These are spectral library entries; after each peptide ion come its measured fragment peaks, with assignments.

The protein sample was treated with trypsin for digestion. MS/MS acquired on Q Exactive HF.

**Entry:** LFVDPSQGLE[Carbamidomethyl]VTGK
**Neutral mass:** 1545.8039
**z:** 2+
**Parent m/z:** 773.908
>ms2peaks
mz[101.071]=5 <imm(Q)>
mz[120.081]=60 <imm(F)>
mz[129.103]=6 <y1-H2O>
mz[130.086]=3 <y1-NH3>
mz[136.075]=3
mz[143.118]=32
mz[147.113]=5 <y1>
mz[157.097]=4 <internal-PS-CO>
mz[159.076]=6 <internal-TG>
mz[185.092]=7 <internal-PS>
mz[187.107]=3 <y2-NH3>
mz[200.139]=3
mz[204.134]=11 <y2>
mz[215.102]=4 <internal-VD>
mz[219.149]=9 <internal-FV-CO>
mz[233.165]=100 <a2>
mz[245.165]=4
mz[247.145]=6 <internal-FV>
mz[261.160]=79 <b2>
mz[290.186]=29
mz[295.140]=6 <internal-PSQ-H2O>
mz[305.182]=25 <y3>
mz[313.151]=8 <internal-PSQ>
mz[318.182]=11
mz[357.177]=6 <internal-GLE[Carbamidomethyl]>
mz[360.227]=4 <b3>
mz[362.170]=15 <internal-FVD>
mz[370.171]=4 <internal-PSQG>
mz[404.250]=13 <y4>
mz[428.177]=3 <internal-DPSQ>
mz[455.260]=3
mz[468.208]=4
mz[475.255]=6 <b4>
mz[483.260]=4
mz[515.281]=3
mz[528.271]=3 <y10-NH3(2+)>
mz[536.786]=24 <y10(2+)>
mz[590.315]=12 <y5>
mz[594.298]=5 <y11(2+)>
mz[598.287]=4
mz[651.312]=3
mz[669.322]=8 <internal-PSQGLE[Carbamidomethyl]>
mz[703.396]=8 <y6>
mz[730.444]=3
mz[760.419]=28 <y7>
mz[768.389]=7
mz[784.344]=7
mz[829.512]=3
mz[869.430]=3
mz[871.450]=8 <y8-NH3>
mz[883.412]=6
mz[888.479]=7 <y8>
mz[918.480]=3
mz[957.497]=3 <b9>
mz[975.512]=18 <y9>
mz[1015.539]=17
mz[1054.545]=4 <y10-H2O>
mz[1055.551]=5 <y10-H2O isotope>
mz[1072.563]=81 <y10>
mz[1130.569]=7
mz[1187.591]=26 <y11>
mz[1229.644]=5
mz[1230.626]=3
mz[1286.659]=14 <y12>
Estimated probability: 90%